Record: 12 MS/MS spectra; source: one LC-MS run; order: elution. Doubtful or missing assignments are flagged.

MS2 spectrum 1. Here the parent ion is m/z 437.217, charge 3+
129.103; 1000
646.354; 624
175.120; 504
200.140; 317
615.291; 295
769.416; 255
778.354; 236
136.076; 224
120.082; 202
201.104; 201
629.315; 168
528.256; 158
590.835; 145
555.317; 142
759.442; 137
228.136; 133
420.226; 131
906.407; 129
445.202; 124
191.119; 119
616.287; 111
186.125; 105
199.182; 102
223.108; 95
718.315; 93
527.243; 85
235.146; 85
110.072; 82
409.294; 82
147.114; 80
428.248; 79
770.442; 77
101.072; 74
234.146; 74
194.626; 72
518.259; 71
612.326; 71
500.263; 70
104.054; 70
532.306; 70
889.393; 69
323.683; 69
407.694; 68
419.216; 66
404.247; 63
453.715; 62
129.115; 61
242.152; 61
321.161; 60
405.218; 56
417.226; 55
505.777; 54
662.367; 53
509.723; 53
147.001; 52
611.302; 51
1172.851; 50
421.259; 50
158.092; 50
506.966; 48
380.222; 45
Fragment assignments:
ion	m/z
y_1	175.120
y_5	615.291
y_6	778.354
Imm-Y	136.076
Imm-F	120.082
y_4	528.256
y_7	906.407
y_7-NH3²⁺	445.202
b_2	186.125
y_8²⁺	527.243
Imm-H	110.072
Imm-Q	101.072
y_7-NH3	889.393
y_7²⁺	453.715
Imm-R	129.115
y_1-NH3	158.092
Interpretation: GKAFQYSSHER (98%)
Modified residues: none | Molecular formula: C57H84N18O18 | Protein: PrkA serine protein kinase C-terminal domain (DEACI_1900, A0A8S0XBH5)

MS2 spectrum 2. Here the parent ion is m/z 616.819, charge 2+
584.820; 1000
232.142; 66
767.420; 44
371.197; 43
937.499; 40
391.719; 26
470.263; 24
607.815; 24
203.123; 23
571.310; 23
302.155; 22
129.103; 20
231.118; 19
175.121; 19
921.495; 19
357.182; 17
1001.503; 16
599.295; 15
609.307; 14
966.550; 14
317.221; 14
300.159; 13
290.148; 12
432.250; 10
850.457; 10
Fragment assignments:
ion	m/z
precursor-CH4SO²⁺	584.820
y_2	232.142
y_7-NH3	767.420
b_9-CH4SO	937.499
precursor-H2O²⁺	607.815
a_2	203.123
b_3	302.155
b_2	231.118
y_1	175.121
b_9	1001.503
Interpretation: VMAM[Oxidation]PARVEGR (90%)
Modified residues: oxidation on M4 | Molecular formula: C50H89N17O15S2 | Protein: Electron transfer flavoprotein subunit alpha (DEACI_2542, A0A8S0WGG4)

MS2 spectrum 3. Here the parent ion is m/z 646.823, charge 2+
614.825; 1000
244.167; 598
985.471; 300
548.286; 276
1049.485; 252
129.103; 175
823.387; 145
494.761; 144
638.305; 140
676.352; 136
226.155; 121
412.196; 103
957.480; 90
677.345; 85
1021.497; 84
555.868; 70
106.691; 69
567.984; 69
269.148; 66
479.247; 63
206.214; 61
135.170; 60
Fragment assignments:
ion	m/z
precursor-CH4SO²⁺	614.825
y_2	244.167
b_4	548.286
b_8	1049.485
y_1-H2O	129.103
b_6	823.387
precursor-NH3²⁺	638.305
b_5	676.352
b_6²⁺	412.196
Interpretation: RIYDQM[Oxidation]PEPK (90%)
Modified residues: oxidation on M6 | Molecular formula: C56H89N15O18S | Protein: NADH-quinone oxidoreductase subunit B (nuoB, A0A8S0VY75)

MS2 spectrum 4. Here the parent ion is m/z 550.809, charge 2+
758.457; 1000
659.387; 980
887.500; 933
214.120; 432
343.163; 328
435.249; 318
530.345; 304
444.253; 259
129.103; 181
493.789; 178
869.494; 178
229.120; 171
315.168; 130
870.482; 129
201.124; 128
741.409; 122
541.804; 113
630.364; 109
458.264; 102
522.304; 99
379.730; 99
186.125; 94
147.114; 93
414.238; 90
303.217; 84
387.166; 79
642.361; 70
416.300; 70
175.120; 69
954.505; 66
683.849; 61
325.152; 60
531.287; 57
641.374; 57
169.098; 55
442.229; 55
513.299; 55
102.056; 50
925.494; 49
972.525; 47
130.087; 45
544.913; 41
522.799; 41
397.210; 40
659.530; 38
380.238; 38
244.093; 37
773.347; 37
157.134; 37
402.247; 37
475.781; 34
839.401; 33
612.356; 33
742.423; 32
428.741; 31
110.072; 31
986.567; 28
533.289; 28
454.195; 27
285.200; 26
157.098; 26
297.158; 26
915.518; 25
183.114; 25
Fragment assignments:
ion	m/z
y_6	758.457
y_5	659.387
y_7	887.500
b_3	214.120
b_4	343.163
y_7-H2O²⁺	435.249
y_4	530.345
y_7²⁺	444.253
y_1-H2O	129.103
y_8²⁺	493.789
y_7-H2O	869.494
internal VE	229.120
a_4	315.168
internal VE-CO	201.124
precursor-H2O²⁺	541.804
y_9²⁺	522.304
y_6²⁺	379.730
a_3	186.125
y_1	147.114
a_5	414.238
y_2	303.217
y_5-NH3	642.361
y_3	416.300
b_9	954.505
b_4-H2O	325.152
y_5-H2O	641.374
b_5	442.229
y_9-H2O²⁺	513.299
Imm-E	102.056
y_1-NH3	130.087
internal EN	244.093
y_8	986.567
internal GV	157.098
Interpretation: GGVEVENLRK (99%)
Modified residues: none | Molecular formula: C46H81N15O16 | Protein: Small ribosomal subunit protein uS3 (rpsC, A0A8S0XVA3)

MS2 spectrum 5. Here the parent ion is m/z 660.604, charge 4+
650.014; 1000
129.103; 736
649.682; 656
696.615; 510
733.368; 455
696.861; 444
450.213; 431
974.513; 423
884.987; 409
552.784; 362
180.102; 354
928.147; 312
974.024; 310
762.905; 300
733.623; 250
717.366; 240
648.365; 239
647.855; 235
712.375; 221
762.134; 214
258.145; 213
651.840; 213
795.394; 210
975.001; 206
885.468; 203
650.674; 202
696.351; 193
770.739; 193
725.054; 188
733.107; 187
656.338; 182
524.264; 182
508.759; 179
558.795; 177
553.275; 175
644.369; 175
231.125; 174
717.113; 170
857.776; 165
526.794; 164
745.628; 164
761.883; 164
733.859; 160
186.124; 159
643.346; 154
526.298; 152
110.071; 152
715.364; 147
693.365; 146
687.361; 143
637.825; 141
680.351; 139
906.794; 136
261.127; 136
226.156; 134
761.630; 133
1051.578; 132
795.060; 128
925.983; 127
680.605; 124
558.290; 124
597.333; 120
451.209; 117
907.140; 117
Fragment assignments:
ion	m/z
y_18³⁺ 13C	650.014
y_1-H2O	129.103
y_18³⁺	649.682
b_4-H2O	450.213
y_18²⁺	974.024
y_14²⁺	762.905
internal PKPPEV	648.365
y_12²⁺	647.855
y_13²⁺	712.375
y_2-H2O	258.145
precursor-NH3⁴⁺	656.338
b_9²⁺	508.759
y_9²⁺ 13C	526.794
y_9²⁺	526.298
Imm-H	110.071
b_13-NH3²⁺	715.364
b_6	693.365
y_9	1051.578
b_10²⁺	558.290
y_11²⁺	597.333
Interpretation: SDKHPKPPEVTETAAPLRPQPSEK (90%)
Modified residues: none | Molecular formula: C115H187N33O38 | Protein: Uncharacterized protein (DEACI_0292, A0A8S0XAB8)

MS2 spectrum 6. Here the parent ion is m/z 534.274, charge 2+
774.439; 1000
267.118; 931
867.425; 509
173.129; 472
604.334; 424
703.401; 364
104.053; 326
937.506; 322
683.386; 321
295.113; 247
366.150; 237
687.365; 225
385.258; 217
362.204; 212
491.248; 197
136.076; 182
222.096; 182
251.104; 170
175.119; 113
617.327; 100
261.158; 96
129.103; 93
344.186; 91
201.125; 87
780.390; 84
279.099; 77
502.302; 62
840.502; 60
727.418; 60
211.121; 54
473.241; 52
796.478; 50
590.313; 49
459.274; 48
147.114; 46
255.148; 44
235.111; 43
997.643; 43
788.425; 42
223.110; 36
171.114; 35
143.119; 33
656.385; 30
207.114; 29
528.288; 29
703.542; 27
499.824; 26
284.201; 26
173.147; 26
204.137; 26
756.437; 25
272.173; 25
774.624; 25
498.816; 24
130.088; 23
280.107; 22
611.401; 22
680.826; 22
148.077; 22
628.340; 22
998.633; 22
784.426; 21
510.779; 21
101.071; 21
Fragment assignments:
ion	m/z
y_7	867.425
a_2	173.129
Imm-Y	136.076
y_1	175.119
y_5	617.327
b_2	201.125
y_6	780.390
y_4	502.302
Interpretation: SISYDEVVR (99%)
Modified residues: none | Molecular formula: C46H74N12O17 | Protein: Glycosyl transferase (DEACI_0576, A0A8S0XV17)
Likely interfering peptide: MYAVIETGGK (2+), giving y_1 147.114, y_2 204.137, y_3 261.158, b_2 295.113, y_4 362.204, b_3 366.150, y_5 491.248, y_6 604.334, y_7 703.401, y_8 774.439, y_9 937.506

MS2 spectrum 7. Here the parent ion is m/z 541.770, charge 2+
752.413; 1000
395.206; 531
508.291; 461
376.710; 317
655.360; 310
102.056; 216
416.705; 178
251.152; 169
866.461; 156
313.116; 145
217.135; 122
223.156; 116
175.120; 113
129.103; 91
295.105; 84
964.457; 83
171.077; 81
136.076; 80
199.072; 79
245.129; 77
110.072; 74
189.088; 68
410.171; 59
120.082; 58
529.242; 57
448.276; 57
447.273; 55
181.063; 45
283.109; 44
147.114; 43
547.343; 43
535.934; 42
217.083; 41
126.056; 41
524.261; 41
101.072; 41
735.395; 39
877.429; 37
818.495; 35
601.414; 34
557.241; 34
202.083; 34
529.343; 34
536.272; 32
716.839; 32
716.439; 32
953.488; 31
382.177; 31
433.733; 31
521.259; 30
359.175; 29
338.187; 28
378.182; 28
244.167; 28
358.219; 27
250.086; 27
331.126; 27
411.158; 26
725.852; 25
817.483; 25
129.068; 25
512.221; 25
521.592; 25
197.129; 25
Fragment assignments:
ion	m/z
y_6	752.413
y_3	395.206
y_4	508.291
y_6²⁺	376.710
y_5	655.360
a_1	102.056
y_7	866.461
b_3-H2O	313.116
internal PF-CO	217.135
y_1	175.120
Imm-Y	136.076
b_2-H2O	199.072
internal PF	245.129
a_2	189.088
b_4-H2O	410.171
Imm-F	120.082
b_2	217.083
b_5-H2O	557.241
internal SN	202.083
y_8	953.488
y_7²⁺	433.733
internal NPF	359.175
y_2	338.187
y_3-NH3	378.182
b_3	331.126
b_4-NH3	411.158
Interpretation: ESNPFLGYR (99%)
Modified residues: none | Molecular formula: C49H71N13O15

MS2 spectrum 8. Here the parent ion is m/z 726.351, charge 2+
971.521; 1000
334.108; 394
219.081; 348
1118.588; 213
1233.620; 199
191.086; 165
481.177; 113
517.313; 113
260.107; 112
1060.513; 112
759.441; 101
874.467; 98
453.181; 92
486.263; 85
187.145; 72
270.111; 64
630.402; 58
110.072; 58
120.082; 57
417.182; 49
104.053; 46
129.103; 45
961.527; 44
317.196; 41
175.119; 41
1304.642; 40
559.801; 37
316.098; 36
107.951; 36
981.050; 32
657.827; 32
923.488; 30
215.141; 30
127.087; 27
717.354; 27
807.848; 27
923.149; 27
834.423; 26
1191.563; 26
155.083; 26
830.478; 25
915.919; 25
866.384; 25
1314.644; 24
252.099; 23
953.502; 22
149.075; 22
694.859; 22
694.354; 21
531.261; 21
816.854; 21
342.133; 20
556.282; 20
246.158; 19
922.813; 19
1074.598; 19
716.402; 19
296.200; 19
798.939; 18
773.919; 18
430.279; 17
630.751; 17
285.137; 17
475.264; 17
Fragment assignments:
ion	m/z
y_9	971.521
b_3	334.108
b_2	219.081
y_10	1118.588
y_11	1233.620
a_2	191.086
b_4	481.177
y_5	517.313
y_7	759.441
y_8	874.467
a_4	453.181
y_9²⁺	486.263
b_3-CH4SO	270.111
y_6	630.402
Imm-F	120.082
b_4-CH4SO	417.182
Imm-M	104.053
y_3	317.196
y_1	175.119
y_12	1304.642
y_10²⁺	559.801
b_3-H2O	316.098
b_2-CH4SO	155.083
y_9-H2O	953.502
precursor-CH4SO²⁺ 13C	694.859
precursor-CH4SO²⁺	694.354
internal PDE	342.133
y_2	246.158
y_4	430.279
Interpretation: M[Oxidation]ADFPDEISLAAR (99%)
Modified residues: oxidation on M1 | Molecular formula: C62H98N16O22S | Protein: Arginine--tRNA ligase (argS, A0A8S0W6D8)

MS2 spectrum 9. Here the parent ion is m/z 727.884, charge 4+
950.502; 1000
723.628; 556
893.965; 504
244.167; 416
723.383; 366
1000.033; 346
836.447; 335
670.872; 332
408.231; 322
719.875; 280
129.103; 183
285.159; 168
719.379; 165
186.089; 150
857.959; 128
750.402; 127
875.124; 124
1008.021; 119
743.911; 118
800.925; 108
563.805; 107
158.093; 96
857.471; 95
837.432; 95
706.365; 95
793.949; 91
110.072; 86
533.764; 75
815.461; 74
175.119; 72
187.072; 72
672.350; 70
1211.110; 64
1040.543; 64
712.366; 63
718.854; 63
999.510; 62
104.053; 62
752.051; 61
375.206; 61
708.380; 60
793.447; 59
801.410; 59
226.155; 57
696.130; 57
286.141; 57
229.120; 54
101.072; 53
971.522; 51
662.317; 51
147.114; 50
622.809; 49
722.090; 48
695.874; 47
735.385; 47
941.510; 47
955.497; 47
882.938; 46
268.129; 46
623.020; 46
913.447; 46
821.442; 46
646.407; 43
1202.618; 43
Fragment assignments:
ion	m/z
precursor-NH3⁴⁺	723.628
y_2	244.167
precursor-H2O⁴⁺	723.383
y_12-H2O²⁺	670.872
y_1-H2O	129.103
y_25³⁺	875.124
y_20²⁺	1008.021
y_14²⁺	743.911
y_17²⁺	857.471
y_24³⁺	837.432
y_15²⁺ 13C	793.949
Imm-H	110.072
b_10²⁺	533.764
b_2	187.072
y_20³⁺	672.350
b_24²⁺	1211.110
y_20-NH3²⁺	999.510
Imm-M	104.053
y_3	375.206
y_15²⁺	793.447
y_2-H2O	226.155
b_3	286.141
Imm-Q	101.072
b_13²⁺	662.317
y_1	147.114
b_3-H2O	268.129
Interpretation: EGVIKETHGDEGAVAGATREALTQIMPK (90%)
Modified residues: none | Molecular formula: C123H206N36O43S | Protein: Hut operon positive regulatory protein (DEACI_2584, A0A8S0W3V9)

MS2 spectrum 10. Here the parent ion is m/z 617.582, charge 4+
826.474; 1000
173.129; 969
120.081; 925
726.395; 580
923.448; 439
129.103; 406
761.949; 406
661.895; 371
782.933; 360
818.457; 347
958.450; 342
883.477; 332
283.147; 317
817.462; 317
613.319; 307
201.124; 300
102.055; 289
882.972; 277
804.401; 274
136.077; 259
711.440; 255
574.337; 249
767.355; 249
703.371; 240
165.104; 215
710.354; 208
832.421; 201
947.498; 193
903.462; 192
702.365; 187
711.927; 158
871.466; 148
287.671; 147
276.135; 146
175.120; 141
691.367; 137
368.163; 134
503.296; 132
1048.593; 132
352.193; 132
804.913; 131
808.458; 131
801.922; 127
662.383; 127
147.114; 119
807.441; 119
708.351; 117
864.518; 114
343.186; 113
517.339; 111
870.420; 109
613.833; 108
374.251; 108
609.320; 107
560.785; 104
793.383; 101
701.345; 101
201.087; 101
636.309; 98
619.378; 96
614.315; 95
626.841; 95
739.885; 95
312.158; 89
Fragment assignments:
ion	m/z
b_7	726.395
b_14²⁺	782.933
b_15²⁺	818.457
b_16²⁺ 13C	883.477
precursor-NH3⁴⁺	613.319
Imm-E	102.055
b_16²⁺	882.972
y_5	574.337
y_6	703.371
y_7	832.421
b_17²⁺	947.498
y_8	903.462
y_15²⁺	871.466
y_5²⁺	287.671
y_1	175.120
y_4	503.296
y_6²⁺	352.193
y_6-H2O²⁺	343.186
y_3	374.251
b_11²⁺	626.841
Interpretation: RANAAEIEQLRQAIAEEAEKAR (90%)
Modified residues: none | Molecular formula: C102H175N35O36 | Protein: Small acid-soluble spore protein, alpha/beta-type, conserved site (DEACI_0550, A0A8S0W237)
Likely interfering peptide: FYGVMEGQFR (2+), giving b_3 368.163, y_5 636.309, y_6 767.355, y_8 923.448

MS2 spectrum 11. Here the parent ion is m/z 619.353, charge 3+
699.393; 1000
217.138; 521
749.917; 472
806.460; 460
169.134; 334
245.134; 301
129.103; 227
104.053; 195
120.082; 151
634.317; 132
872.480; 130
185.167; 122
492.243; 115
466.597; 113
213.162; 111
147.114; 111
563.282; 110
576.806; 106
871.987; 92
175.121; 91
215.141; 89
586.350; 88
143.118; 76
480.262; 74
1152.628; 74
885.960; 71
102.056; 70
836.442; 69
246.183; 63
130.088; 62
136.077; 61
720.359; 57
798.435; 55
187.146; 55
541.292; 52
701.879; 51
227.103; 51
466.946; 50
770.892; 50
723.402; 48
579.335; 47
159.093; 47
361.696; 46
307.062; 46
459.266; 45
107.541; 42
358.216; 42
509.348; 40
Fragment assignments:
ion	m/z
y_13²⁺	699.393
a_2	217.138
y_14²⁺	749.917
y_15²⁺	806.460
b_2	245.134
y_1-H2O	129.103
Imm-M	104.053
y_1	147.114
y_16²⁺	871.987
internal LT	215.141
y_11²⁺	586.350
Imm-E	102.056
y_2	246.183
y_1-NH3	130.088
internal LT-CO	187.146
internal PE	227.103
b_4	459.266
b_3	358.216
Interpretation: LMLTPEQVVERTAAAVK (90%)
Modified residues: none | Molecular formula: C81H142N22O25S | Protein: 2-isopropylmalate synthase (leuA, A0A8S0XXB5)

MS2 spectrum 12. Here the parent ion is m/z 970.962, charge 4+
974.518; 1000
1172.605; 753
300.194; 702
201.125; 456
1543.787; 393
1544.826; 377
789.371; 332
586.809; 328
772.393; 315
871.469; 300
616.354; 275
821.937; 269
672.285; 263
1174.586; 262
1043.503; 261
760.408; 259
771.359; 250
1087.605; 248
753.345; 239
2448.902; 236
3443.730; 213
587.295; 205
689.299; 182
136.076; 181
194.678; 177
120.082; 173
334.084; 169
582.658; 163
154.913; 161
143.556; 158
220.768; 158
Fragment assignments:
ion	m/z
y_11	1172.605
b_8	789.371
y_11²⁺	586.809
y_5	616.354
b_7-H2O	672.285
y_7	760.408
b_8-H2O	771.359
Imm-Y	136.076
Imm-F	120.082
Interpretation: TTEEGTAVPDGGYAQGGDINGVELFTEPDSLGSPVWSK (60%)

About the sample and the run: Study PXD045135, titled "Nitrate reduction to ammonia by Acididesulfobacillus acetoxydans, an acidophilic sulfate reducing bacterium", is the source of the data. The specimen is from Acididesulfobacillus acetoxydans. Sample details: strain: DSM 29876; material: cells; medium: anoxic basal medium with glycerol and yeast extract; time: mid-exponential phase; treatment: sulfate as electron acceptor (20 mM sulfate). The protease here was trypsin. Fragmentation: HCD; instrument: Orbitrap Exploris 480.